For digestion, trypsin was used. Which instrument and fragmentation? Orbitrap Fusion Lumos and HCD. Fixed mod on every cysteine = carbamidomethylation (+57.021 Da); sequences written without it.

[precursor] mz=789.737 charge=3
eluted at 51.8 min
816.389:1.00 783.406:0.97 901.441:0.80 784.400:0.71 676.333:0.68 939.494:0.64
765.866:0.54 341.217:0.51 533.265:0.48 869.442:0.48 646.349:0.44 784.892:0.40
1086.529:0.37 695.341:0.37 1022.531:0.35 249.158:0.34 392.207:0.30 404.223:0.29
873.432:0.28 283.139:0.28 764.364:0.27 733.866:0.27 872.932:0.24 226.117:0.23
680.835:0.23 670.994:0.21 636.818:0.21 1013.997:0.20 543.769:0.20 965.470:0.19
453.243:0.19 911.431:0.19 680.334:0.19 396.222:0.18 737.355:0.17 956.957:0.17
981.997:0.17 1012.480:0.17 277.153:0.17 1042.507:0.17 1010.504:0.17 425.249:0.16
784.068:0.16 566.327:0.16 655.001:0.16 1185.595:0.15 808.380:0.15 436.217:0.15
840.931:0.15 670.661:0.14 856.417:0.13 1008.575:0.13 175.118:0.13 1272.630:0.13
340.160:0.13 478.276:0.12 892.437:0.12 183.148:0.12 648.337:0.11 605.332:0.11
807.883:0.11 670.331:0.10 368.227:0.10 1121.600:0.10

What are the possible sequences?
1. LGIGPQGLTGNSSVM(ox)GVHIESAAR, probability 99%

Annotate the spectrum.
y1	175.12
internal PQ	226.12
internal GPQ	283.14
internal GPQG	340.16
b4	341.22
y7(2+)	392.21
internal IGPQ	396.22
y4	404.22
y5	533.27
y10(2+)	543.77
b6	566.33
b7-H2O	605.33
y12(2+)	636.82
y6	646.35
y13-CH4SO(2+)	648.34
y13(2+)	680.33
y13(2+) isotope	680.84
y21(3+)	695.34
y15-CH4SO(2+)	733.87
y14(2+)	737.36
y15(2+)	765.87
y7	783.41
prec-NH3(3+)	784.07
y16-NH3(2+)	807.88
y16-NH3(2+) isotope	808.38
y16(2+)	816.39
y17-CH4SO(2+)	840.93
y18-CH4SO(2+)	869.44
y17(2+)	872.93
y17(2+) isotope	873.43
y18-H2O(2+)	892.44
y18(2+)	901.44
y9	939.49
y19-NH3(2+)	956.96
y19(2+)	965.47
y20-CH4SO(2+)	982.00
y21-CH4SO(2+)	1010.50
y20(2+)	1014.00
y10-CH4SO	1022.53
y21(2+)	1042.51
y10	1086.53
y11-CH4SO	1121.60
y11	1185.60
y12	1272.63